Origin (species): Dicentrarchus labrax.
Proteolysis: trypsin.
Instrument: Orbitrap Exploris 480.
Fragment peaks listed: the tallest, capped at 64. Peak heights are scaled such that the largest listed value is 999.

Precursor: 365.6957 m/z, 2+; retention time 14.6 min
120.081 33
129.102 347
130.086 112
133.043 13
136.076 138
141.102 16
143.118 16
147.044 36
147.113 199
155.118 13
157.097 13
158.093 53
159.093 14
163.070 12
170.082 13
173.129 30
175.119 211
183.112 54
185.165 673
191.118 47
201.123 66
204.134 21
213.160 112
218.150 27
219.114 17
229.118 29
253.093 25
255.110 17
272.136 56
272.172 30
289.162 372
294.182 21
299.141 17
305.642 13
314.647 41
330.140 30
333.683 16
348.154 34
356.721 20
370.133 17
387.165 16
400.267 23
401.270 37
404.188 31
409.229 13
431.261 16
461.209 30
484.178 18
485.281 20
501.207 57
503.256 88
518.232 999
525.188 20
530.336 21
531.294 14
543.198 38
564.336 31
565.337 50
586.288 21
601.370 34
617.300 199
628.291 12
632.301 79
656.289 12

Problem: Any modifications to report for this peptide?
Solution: No.

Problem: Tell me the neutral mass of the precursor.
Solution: 729.377 Da = 2 × (m/z − 1.00728).

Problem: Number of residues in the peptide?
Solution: Peptide length = 7 residues.

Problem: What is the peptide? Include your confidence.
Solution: {"LVGGDNR": "99%"}

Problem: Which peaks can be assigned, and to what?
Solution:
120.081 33 ?
129.102 347 internal VG-CO
130.086 112 ?
133.043 13 ?
136.076 138 ?
141.102 16 ?
143.118 16 ?
147.044 36 ?
147.113 199 ?
155.118 13 ?
157.097 13 internal VG
158.093 53 y_1-NH3
159.093 14 ?
163.070 12 ?
170.082 13 ?
173.129 30 ?
175.119 211 y_1
183.112 54 ?
185.165 673 a_2
191.118 47 ?
201.123 66 ?
204.134 21 ?
213.160 112 b_2
218.150 27 ?
219.114 17 ?
229.118 29 ?
253.093 25 ?
255.110 17 ?
272.136 56 y_2-NH3
272.172 30 ?
289.162 372 y_2
294.182 21 ?
299.141 17 ?
305.642 13 ?
314.647 41 ?
330.140 30 ?
333.683 16 ?
348.154 34 ?
356.721 20 ?
370.133 17 ?
387.165 16 y_3-NH3
400.267 23 ?
401.270 37 ?
404.188 31 y_3
409.229 13 ?
431.261 16 ?
461.209 30 y_4
484.178 18 ?
485.281 20 ?
501.207 57 y_5-NH3
503.256 88 ?
518.232 999 y_5
525.188 20 ?
530.336 21 ?
531.294 14 ?
543.198 38 ?
564.336 31 ?
565.337 50 ?
586.288 21 ?
601.370 34 ?
617.300 199 y_6
628.291 12 ?
632.301 79 ?
656.289 12 ?

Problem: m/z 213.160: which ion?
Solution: For m/z 213.160, the assignment is b_2: the first 2 residues (LV), charge 1+.